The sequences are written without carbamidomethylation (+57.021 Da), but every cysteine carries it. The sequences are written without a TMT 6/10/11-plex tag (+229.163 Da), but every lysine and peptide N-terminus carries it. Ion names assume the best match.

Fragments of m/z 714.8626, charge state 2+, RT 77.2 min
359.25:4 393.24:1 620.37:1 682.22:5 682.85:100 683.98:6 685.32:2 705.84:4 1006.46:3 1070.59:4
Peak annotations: 359.25 y3+; 393.24 b1+; 620.37 b3+; 705.84 prec-H2O++; 1070.59 b7+
Interpretation: YVQM[Oxidation]GMDIAR (0.55); else YVQMGM[Oxidation]DIAR (0.35)
Protein: Reticulon domain-containing protein (PAPYR_5710, A0ABQ8UGZ4)
Location: 203-212

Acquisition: The biological material was derived from Paratrimastix pyriformis. Experimental condition: material: cells; tmt channels: differential centrifugation subcellular fractions (LOPIT). Enzyme used for proteolysis: trypsin. The mass spectrometer used was Orbitrap Fusion, with CID as the fragmentation method. Fragment masses are of low resolution, good to about 0.5 m/z.